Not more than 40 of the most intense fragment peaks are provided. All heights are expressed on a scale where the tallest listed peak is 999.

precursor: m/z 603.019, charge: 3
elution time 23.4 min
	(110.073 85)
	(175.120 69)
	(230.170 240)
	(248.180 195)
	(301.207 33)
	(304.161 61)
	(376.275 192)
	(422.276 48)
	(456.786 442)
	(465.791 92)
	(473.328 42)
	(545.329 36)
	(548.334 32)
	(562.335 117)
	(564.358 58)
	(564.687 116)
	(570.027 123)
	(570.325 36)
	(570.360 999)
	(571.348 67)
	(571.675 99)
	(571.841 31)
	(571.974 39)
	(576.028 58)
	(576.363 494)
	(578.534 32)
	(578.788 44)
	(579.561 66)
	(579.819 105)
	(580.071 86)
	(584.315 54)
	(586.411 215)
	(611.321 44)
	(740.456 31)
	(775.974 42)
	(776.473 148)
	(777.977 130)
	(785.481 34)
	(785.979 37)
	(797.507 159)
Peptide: [+229.1629]-AGQK[+229.1629]S[+79.9663]PNPIK[+229.1629] (confident)
Modifications: a TMT 6/10/11-plex tag on the N-terminus, a TMT 6/10/11-plex tag on K4, phosphorylation on S5 and a TMT 6/10/11-plex tag on K10
Molecular formula: C69[13C]12H139N17[15N]3O23P
Theoretical neutral mass: 1806.0373 Da
Cleavages seen: 5 of 9
From protein: 5-oxoprolinase (oplah, E7F6Z6)
Residues the ladder does not order: G2-K4, P6-N7, P8-I9
Fragment matches:
570.360	parent-H3PO4+++
456.786	b5-H3PO4++
230.170	intact tag
586.411	y3
376.275	y1
797.507	y5
562.335	b7-H3PO4++
422.276	b4++
611.321	b7++
301.207	b1

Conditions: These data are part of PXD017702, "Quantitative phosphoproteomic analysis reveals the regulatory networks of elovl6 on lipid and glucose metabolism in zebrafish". The sample originates from Danio rerio. Recorded for this sample: material: liver; extract: IMAC phosphopeptide enrichment; tmt mix: wild type and elovl6 knockout livers. Digestion of the proteins employed trypsin. Mass spectrometer: Q Exactive Plus. Fragmentation method: HCD.